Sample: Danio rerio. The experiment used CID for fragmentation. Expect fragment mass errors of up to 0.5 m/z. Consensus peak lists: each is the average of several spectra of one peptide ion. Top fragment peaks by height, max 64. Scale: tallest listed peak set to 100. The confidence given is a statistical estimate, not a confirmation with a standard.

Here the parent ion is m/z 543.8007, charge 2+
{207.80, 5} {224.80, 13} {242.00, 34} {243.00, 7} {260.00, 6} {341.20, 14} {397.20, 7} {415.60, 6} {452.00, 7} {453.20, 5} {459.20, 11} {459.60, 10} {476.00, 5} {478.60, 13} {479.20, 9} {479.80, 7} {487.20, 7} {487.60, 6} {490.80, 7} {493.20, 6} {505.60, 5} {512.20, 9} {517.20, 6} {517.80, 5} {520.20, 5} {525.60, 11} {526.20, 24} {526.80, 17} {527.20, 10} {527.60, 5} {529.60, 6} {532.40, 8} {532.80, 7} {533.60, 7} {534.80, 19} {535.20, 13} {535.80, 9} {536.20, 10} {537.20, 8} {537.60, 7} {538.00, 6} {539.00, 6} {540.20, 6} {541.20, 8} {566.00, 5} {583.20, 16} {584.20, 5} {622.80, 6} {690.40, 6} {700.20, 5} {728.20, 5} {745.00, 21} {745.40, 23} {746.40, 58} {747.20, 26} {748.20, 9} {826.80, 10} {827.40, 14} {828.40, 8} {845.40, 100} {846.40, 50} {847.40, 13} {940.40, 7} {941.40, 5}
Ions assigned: y3 397.20, y4 512.20, y5 583.20, y6 746.40, y7 845.40, b2 242.00, b3 341.20, b6 690.40, b7 827.40, b8 940.40, parent-H2O^2 534.80, y5+i 584.20, y7+i 846.40, b8+i 941.40
Best match: LQVYADHLK
Match confidence: 0.99
Modifications: none; Molecular formula: C50H79N13O14; Share of listed intensity explained: 44%; Bonds covered: 7 of 8